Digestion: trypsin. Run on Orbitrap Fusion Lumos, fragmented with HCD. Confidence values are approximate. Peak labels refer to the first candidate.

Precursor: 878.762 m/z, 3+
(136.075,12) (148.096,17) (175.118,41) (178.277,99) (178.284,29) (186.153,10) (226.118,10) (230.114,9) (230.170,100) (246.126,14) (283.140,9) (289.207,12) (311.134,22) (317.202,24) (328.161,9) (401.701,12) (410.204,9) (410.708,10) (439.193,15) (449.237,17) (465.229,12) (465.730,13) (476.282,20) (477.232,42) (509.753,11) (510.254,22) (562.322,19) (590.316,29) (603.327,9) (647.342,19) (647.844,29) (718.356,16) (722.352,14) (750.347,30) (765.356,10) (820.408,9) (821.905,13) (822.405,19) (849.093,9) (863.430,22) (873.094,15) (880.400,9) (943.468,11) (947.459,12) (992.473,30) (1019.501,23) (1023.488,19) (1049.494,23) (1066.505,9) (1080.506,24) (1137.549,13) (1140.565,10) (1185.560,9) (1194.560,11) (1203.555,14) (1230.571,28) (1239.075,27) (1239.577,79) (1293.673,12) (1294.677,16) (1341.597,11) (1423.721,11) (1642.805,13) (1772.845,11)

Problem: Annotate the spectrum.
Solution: 230.170 = tag ion | 477.232 = b2 | 175.118 = y1 | 992.473 = b6 | 750.347 = b4 | 590.316 = b3 | 647.844 = y9(2+) iso1 | 1230.571 = b17(2+) | 317.202 = b1 | 1049.494 = b7 | 863.430 = b5 | 476.282 = y4 | 562.322 = a3 | 647.342 = y9(2+) | 822.405 = y12(2+) iso1 | 449.237 = a2 | 1294.677 = y9 iso1 | 873.094 = precursor-NH3(3+) | 722.352 = a4 | 1642.805 = y12 | 821.905 = y12(2+) | 136.075 = imm. Y | 289.207 = a1 | 1293.673 = y9 | 1341.597 = b9 | 765.356 = y6

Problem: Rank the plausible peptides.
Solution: [+229.1629]-SC[+57.0215]IC[+57.0215]LEGYEGK[+229.1629]NC[+57.0215]ELSTR - near certain, 99%

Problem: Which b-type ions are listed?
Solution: b1, b2, b3, b4, b5, b6, b7, b9 and b17.

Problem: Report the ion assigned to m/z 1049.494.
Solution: m/z 1049.494 = b7; the first 7 residues (SCICLEG), charge 1+.

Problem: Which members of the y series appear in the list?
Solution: y1, y4, y6, y9 and y12.

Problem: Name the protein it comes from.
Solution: Coagulation factor X (F10, A0A8C0S477, Canis lupus), residues 116 to 133 (not unique: other genes encoding it, 1).